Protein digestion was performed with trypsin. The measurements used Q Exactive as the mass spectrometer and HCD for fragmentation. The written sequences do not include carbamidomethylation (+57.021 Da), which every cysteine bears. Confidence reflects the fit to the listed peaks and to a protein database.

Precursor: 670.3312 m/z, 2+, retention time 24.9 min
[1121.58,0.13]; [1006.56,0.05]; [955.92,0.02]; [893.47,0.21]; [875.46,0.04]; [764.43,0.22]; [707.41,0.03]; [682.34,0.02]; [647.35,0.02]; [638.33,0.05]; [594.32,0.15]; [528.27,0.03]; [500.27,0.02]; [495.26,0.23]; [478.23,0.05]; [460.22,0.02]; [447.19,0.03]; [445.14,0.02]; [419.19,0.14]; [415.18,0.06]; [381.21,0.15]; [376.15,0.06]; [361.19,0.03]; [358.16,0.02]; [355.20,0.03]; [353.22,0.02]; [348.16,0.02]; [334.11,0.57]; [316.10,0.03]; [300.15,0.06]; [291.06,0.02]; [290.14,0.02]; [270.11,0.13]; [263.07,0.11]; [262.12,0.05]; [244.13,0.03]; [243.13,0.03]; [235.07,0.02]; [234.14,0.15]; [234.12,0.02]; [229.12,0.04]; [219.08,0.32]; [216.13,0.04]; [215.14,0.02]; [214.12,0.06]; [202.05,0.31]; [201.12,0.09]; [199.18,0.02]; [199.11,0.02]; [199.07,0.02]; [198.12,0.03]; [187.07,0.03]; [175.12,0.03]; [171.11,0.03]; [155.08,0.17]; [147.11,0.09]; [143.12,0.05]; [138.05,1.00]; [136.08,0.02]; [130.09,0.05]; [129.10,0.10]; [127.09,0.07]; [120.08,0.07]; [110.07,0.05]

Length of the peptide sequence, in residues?
Its length is 12 residues.

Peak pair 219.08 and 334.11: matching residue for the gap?
Gap: 115.03 | Match: aspartate (D) | Residue mass: 115.03

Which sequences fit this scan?
AM(+15.99)DIEGIVNFSK
Confidence: 99%

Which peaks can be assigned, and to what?
b3: 334.11
b2: 219.08
y4: 495.26
y7: 764.43
y8: 893.47
b2-CH4SO: 155.08
y2: 234.14
y5: 594.32
y3: 381.21
a4: 419.19
y10: 1121.58
b3-CH4SO: 270.11
int M(+15.99)D: 263.07
y1-H2O: 129.10
y1: 147.11
int DI-CO: 201.12
imm F: 120.08
int DIEG: 415.18
int M(+15.99)DI: 376.15
int IEG: 300.15
int VN: 214.12
int NF: 262.12
y9: 1006.56
y4-NH3: 478.23
int GI-CO: 143.12
prec-CH4SO++: 638.33
y1-NH3: 130.09
y8-H2O: 875.46
int DI: 229.12
y2-H2O: 216.13
int GI: 171.11
b4: 447.19
int IE: 243.13
int EG: 187.07
y6: 707.41
int VNF: 361.19
b3-H2O: 316.10
int NF-CO: 234.12
int DIE: 358.16
b7-CH4SO: 682.34
int IE-CO: 215.14

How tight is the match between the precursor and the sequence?
Theoretical m/z 670.3318; mass error -0.8 ppm.

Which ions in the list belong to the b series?
b2, b3 and b4.

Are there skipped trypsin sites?
No, none.

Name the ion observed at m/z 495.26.
Peak m/z 495.26 -> y4: the last 4 residues (NFSK), charge 1+.